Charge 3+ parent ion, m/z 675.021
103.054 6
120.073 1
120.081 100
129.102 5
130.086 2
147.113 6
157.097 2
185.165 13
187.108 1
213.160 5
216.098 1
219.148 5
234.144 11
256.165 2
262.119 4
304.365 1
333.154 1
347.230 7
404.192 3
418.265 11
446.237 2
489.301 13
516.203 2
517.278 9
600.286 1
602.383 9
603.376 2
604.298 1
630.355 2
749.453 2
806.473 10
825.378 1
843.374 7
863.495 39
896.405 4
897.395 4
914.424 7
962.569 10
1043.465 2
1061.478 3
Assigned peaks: y1 +K = 147.11, y2 +S = 234.14, y3 +L = 347.23, y4 +A = 418.27, y5 +A = 489.30, y6 +L = 602.38, y7 +F = 749.45, y8 +G = 806.47, y9 +G = 863.50, y10 +V = 962.57, y19+++ = 604.30, b2 +IV = 213.16, b9 = 843.37, b10 +A = 914.42, b11 +F = 1061.48, y1-H2O = 129.10, y1-NH3 = 130.09, b9-H2O = 825.38, b10-H2O = 896.41, b10-NH3 = 897.40, b11-H2O = 1043.47, a2 = 185.17, internal VG = 157.10, internal TN = 216.10, internal LAA = 256.17, internal GGF = 262.12, imm F = 120.08
Peptide matches:
* IVDTNGAGDAFVGGFLAALSK - near certain, 99%
Molecular formula: C91H143N23O29
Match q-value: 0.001
Neutral mass: 2022.041 Da
Order not fixed by the main ion series: I1-V2, D3-D9

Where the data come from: Species sampled: Prorocentrum donghaiense. Recorded for this sample: material: cells (field phytoplankton); setting: coastal sea, dinoflagellate bloom area; extract: tryptic peptides, high-pH reversed-phase fraction. Proteolysis: trypsin. The spectra come from Q Exactive HF, and fragmentation was by HCD.